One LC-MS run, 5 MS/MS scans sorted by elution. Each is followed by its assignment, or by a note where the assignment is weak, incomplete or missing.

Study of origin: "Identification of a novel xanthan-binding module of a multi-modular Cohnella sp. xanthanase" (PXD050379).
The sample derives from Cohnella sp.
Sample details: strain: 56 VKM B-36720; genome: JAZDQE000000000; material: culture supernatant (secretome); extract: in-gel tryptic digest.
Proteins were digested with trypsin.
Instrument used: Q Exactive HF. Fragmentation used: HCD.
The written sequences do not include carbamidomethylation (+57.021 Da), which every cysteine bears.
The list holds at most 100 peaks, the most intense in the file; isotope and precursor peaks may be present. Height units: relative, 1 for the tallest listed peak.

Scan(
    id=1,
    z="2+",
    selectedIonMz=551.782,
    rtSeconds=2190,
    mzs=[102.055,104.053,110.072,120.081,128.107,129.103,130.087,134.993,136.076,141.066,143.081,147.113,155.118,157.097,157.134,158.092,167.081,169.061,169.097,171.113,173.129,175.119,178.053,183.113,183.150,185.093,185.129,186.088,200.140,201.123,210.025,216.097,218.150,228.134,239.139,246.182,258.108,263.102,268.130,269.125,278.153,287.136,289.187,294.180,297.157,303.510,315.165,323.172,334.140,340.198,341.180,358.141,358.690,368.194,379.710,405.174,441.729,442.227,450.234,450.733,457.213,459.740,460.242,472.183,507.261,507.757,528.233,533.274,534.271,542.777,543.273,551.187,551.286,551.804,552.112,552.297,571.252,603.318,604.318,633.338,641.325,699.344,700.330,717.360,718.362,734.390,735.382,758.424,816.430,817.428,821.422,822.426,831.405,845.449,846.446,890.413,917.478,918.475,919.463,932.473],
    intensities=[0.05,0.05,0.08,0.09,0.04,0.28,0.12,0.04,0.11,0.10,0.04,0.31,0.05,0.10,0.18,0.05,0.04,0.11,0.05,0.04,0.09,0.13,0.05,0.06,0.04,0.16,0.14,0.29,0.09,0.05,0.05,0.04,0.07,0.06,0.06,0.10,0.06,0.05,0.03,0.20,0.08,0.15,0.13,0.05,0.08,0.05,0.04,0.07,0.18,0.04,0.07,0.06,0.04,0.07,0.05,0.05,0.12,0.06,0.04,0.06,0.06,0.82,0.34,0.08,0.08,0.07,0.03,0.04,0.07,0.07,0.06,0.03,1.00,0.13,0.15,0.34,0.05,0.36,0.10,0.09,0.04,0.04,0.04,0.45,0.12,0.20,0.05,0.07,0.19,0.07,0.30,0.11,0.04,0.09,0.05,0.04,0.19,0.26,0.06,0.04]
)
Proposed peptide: (ac)-QSKQDMPVK
How sure: probable
Intensity explained: 17%
Neutral mass: 1101.549 Da
Order not shown by the fragments: Q4-P7
Assigned peaks: 147.113 (y1), 246.182 (y2), 717.360 (y6), 845.449 (y7), 932.473 (y8), 258.108 (b2), 129.103 (y1-H2O), 130.087 (y1-NH3), 699.344 (y6-H2O), 700.330 (y6-NH3), 368.194 (b3-H2O), 143.081 (a1), 542.777 (precursor-H2O++), 104.053 (imm. M), 718.362 (y6 isotope), 846.446 (y7 isotope)

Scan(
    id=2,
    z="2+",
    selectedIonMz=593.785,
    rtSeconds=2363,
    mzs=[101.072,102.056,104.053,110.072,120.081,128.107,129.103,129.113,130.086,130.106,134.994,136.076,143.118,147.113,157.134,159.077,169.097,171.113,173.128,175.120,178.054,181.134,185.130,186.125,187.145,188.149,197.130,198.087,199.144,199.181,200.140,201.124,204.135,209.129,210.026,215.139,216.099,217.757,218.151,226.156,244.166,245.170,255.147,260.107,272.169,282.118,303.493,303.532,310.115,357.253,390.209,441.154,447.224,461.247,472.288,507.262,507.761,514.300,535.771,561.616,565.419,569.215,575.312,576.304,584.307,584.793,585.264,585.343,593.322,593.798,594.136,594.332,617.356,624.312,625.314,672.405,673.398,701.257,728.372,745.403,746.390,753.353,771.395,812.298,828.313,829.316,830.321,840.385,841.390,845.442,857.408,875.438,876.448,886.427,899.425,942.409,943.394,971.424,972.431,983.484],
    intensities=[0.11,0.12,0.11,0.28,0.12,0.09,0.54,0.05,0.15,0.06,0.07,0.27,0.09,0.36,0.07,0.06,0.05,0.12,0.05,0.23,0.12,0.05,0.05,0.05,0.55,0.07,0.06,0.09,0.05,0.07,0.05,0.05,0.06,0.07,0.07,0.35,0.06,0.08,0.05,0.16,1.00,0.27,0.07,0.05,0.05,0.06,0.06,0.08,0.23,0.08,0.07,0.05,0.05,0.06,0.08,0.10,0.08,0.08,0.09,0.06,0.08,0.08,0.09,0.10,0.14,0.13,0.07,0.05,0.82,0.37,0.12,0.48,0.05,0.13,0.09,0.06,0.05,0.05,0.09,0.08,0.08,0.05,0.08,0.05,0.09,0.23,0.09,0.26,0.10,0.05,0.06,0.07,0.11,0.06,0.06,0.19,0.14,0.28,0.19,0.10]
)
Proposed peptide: TLM(ox)AEYATNR via the M+1 peak
How sure: probable
Intensity explained: 20%
Neutral mass: 1185.555 Da (M+1 peak)
Order not shown by the fragments: T1-L2, M3-A4, T8-N9
Assigned peaks: 175.120 (y1), 390.209 (y3), 461.247 (y4), 624.312 (y5), 753.353 (y6), 971.424 (y8), 215.139 (b2), 197.130 (b2-H2O), 187.145 (a2), 102.056 (imm. E), 104.053 (imm. M), 129.113 (imm. R), 136.076 (imm. Y), 188.149 (a2 isotope), 625.314 (y5 isotope), 972.431 (y8 isotope)

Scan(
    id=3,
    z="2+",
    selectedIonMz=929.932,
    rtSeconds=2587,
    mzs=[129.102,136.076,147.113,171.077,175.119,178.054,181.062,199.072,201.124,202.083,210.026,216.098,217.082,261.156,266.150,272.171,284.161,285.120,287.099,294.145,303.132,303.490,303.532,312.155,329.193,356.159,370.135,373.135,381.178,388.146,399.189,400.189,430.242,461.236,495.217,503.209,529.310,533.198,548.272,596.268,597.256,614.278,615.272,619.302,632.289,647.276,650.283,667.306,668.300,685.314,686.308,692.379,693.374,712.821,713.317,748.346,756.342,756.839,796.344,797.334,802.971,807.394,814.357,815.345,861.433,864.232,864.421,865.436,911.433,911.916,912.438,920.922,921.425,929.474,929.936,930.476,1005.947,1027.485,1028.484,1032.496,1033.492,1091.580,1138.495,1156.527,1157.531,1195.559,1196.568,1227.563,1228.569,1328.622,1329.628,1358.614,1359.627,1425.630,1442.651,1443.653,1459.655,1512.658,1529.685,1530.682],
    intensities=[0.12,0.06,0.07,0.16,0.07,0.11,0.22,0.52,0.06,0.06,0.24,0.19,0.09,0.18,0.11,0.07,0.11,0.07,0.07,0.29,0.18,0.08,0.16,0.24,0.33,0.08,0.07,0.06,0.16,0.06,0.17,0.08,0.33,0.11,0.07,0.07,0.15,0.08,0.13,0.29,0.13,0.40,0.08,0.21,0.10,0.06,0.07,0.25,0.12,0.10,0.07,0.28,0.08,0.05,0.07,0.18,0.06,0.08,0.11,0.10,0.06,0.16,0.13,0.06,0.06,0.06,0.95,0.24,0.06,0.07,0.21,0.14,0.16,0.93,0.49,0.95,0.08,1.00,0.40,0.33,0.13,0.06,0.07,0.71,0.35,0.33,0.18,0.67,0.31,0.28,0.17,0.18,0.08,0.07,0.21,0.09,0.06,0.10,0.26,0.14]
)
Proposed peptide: (ac)-SSISNTAEYGDYVTGPR
How sure: likely
Neutral mass: 1857.849 Da
Assigned peaks: 175.119 (y1), 272.171 (y2), 329.193 (y3), 430.242 (y4), 529.310 (y5), 692.379 (y6), 807.394 (y7), 864.421 (y8), 1027.485 (y9), 1156.527 (y10), 1227.563 (y11), 1328.622 (y12), 1442.651 (y13), 1529.685 (y14), 217.082 (b2), 632.289 (b6), 1425.630 (y13-NH3), 712.821 (y13-H2O++), 713.317 (y13-NH3++), 756.342 (y14-H2O++), 756.839 (y14-NH3++), 199.072 (b2-H2O), 312.155 (b3-H2O), 399.189 (b4-H2O), 685.314 (b7-H2O), 814.357 (b8-H2O), 815.345 (b8-NH3), 1512.658 (b14-H2O), 920.922 (precursor-H2O++), 201.124 (SI internal), 202.083 (SN internal), 216.098 (NT internal), 285.120 (SNT-H2O internal), 303.132 (SNT internal), 136.076 (imm. Y), 400.189 (b4-H2O isotope), 921.425 (precursor-H2O++ isotope), 1028.484 (y9 isotope), 1157.531 (y10 isotope), 1228.569 (y11 isotope), 1329.628 (y12 isotope), 1443.653 (y13 isotope), 1530.682 (y14 isotope)

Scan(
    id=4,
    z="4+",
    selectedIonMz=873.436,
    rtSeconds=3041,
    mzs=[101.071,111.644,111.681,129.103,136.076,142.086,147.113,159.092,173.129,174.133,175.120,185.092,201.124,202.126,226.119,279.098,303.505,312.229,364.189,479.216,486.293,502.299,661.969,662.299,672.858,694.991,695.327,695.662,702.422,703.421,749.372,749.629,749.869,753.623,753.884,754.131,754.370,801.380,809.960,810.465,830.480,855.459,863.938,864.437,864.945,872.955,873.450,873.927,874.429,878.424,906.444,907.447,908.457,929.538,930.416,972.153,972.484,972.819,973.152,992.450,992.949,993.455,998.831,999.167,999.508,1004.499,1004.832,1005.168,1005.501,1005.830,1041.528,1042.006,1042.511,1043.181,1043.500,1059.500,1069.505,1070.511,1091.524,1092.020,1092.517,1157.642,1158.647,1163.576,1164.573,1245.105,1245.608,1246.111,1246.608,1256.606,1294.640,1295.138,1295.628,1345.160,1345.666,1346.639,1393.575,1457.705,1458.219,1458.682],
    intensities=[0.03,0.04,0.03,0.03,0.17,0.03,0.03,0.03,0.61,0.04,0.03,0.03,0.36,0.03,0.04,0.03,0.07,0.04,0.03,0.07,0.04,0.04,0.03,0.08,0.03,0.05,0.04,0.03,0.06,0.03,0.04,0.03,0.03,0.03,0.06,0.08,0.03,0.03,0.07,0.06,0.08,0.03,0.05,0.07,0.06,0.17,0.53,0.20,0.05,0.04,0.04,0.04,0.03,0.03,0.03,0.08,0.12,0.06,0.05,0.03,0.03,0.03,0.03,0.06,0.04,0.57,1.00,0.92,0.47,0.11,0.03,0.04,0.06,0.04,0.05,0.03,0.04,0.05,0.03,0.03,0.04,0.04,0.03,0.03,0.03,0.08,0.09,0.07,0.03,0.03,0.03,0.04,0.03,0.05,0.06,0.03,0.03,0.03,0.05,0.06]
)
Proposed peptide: TVYDPPQTVYEDYYHPQHVEVVQTVEVVR via the M+1 peak
How sure: confident
Intensity explained: 64%
Neutral mass: 3489.715 Da (M+1 peak)
Order not shown by the fragments: T1-V2, P6-Q7, E11-D12, Y13-H15, P16-V19, E20-V21, T24-V25, E26-V28
Assigned peaks: 175.120 (y1), 502.299 (y4), 702.422 (y6), 830.480 (y7), 929.538 (y8), 1157.642 (y10), 809.960 (y14++), 1041.528 (y17++), 1163.576 (y19++), 1245.105 (y20++), 1294.640 (y21++), 1345.160 (y22++), 1457.705 (y24++), 972.153 (y24+++), 1004.499 (y25+++), 201.124 (b2), 364.189 (b3), 479.216 (b4), 801.380 (b7), 173.129 (a2), 226.119 (PQ internal), 279.098 (YD internal), 101.071 (imm. Q), 136.076 (imm. Y), 174.133 (a2 isotope), 202.126 (b2 isotope), 703.421 (y6 isotope), 810.465 (y14++ isotope), 972.484 (y24+++ isotope), 972.819 (y24+++ 2nd isotope), 973.152 (y24+++ 3rd isotope), 1004.832 (y25+++ isotope), 1005.168 (y25+++ 2nd isotope), 1005.501 (y25+++ 3rd isotope), 1158.647 (y10 isotope), 1245.608 (y20++ isotope), 1246.111 (y20++ 2nd isotope), 1246.608 (y20++ 3rd isotope), 1295.138 (y21++ isotope), 1345.666 (y22++ isotope), 1458.219 (y24++ isotope)

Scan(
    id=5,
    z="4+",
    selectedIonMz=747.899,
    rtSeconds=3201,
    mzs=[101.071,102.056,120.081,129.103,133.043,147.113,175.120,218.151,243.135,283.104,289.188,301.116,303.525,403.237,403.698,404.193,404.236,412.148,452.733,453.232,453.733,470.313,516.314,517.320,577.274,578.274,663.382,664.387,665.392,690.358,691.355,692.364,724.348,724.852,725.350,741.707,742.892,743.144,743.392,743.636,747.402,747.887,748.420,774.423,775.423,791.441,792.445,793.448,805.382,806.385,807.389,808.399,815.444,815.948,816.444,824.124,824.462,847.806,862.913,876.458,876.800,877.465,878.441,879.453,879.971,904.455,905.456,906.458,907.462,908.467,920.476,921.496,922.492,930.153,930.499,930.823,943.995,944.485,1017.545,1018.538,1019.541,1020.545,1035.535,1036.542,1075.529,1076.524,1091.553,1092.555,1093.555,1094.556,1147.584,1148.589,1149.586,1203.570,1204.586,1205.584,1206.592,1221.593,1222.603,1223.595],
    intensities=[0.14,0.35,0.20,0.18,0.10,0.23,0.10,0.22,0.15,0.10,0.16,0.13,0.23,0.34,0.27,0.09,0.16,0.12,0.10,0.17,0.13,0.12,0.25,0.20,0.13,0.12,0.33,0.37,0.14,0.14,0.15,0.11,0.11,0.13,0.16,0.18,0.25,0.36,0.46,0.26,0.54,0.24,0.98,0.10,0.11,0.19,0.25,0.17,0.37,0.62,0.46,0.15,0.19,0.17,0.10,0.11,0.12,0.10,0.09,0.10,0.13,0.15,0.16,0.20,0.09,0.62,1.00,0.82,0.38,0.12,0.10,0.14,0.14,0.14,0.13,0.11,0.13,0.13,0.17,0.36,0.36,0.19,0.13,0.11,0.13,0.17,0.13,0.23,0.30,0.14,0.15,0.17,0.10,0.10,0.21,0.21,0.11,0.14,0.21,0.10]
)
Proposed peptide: unknown
Neutral mass: 2987.567 Da